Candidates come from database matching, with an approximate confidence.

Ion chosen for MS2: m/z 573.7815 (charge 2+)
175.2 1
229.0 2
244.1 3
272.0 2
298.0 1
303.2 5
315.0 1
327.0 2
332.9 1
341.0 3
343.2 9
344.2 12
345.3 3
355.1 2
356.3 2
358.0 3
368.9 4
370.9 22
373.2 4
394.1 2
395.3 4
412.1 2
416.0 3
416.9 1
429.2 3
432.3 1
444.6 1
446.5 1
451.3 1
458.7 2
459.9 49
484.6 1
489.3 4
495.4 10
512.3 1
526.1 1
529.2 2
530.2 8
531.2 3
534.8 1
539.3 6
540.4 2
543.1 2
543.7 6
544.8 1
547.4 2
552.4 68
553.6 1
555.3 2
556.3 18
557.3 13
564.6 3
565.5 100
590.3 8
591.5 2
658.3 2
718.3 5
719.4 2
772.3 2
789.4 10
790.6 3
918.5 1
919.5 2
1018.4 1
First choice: [Carbamyl]-NAEAQTGERK, high
PTMs: carbamylation on the N-terminus
Molecular formula: C44H75N17O19
Intensity explained: 49%
Backbone bonds with an ion: 7 of 9
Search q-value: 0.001
Order not fixed by the main ion series: G7-E8, R9-K10
Annotation:
y2: 303.2
y4: 489.3
y5: 590.3
y6: 718.3
y7: 789.4
y7^2: 395.3
y8^2: 459.9
y9^2: 495.4
b3: 358.0
b4: 429.2
b3-NH3: 341.0
b5-H2O: 539.3
p-H2O^2: 564.6
p-NH3^2: 565.5
b5-H2O M+1: 540.4
y5 M+1: 591.5
y6 M+1: 719.4

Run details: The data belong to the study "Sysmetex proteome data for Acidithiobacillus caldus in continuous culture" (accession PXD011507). Derived from Acidithiobacillus caldus. Acetone-precipitated proteins dissolved in urea/thiourea, reduced with DTT, alkylated with iodoacetamide, digested with LysC then trypsin, desalted on STAGE tips; nano-LC with a 180 min gradient, Orbitrap MS/MS, positive mode, data-dependent acquisition. Sample details: strain: DSM 8584; genome: GCF_000175575.2; setting: axenic continuous culture, 38 °C; medium: Mackintosh basal salt medium with 5 mM potassium tetrathionate, pH 2.0. Digestion enzyme: trypsin. The fragmentation method was CID, and the measurements were made on LTQ Orbitrap Elite. MS2 resolution: low (0.5 m/z tolerance).